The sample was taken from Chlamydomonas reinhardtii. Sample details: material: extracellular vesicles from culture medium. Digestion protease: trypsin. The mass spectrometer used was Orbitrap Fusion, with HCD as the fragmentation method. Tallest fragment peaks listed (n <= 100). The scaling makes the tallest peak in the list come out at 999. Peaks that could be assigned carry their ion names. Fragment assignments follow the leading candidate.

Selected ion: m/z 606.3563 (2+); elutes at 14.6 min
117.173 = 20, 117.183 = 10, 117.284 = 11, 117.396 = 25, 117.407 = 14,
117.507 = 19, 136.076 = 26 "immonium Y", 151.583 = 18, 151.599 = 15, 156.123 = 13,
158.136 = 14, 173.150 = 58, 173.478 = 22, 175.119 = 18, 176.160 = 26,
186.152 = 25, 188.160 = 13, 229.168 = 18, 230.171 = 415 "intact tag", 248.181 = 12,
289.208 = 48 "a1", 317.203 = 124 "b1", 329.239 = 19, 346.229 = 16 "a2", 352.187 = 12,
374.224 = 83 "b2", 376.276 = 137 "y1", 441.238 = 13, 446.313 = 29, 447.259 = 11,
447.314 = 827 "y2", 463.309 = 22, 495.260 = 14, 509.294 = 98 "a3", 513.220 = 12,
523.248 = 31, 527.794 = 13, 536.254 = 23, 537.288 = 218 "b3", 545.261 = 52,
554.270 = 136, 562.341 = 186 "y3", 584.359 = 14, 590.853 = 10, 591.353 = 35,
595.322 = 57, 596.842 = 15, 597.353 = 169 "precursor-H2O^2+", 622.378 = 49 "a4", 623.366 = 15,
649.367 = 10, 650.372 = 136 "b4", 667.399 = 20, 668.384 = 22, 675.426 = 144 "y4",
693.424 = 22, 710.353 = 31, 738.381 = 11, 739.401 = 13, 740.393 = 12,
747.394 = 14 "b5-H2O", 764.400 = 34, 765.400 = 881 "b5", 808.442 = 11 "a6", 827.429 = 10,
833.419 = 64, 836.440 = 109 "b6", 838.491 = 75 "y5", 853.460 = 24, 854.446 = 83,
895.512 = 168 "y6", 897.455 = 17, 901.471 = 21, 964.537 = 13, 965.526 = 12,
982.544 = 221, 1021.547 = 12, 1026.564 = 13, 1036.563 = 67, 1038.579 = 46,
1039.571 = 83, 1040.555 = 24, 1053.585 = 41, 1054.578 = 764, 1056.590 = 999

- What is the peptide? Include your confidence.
  1. [TMT6plex]-SGYLDAK[TMT6plex] - 0.99

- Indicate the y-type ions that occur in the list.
  y1, y2, y3, y4, y5 and y6.

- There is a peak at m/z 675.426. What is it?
  Peak at m/z 675.426, assigned y4: the last 4 residues (LDAK), charge 1+.

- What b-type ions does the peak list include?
  b1, b2, b3, b4, b5 and b6.

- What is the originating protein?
  phosphoglycerate mutase (2,3-diphosphoglycerate-independent) (CHLRE_06g272050v5, A8HVU5), residues 445 to 451 (shared; other genes: 1).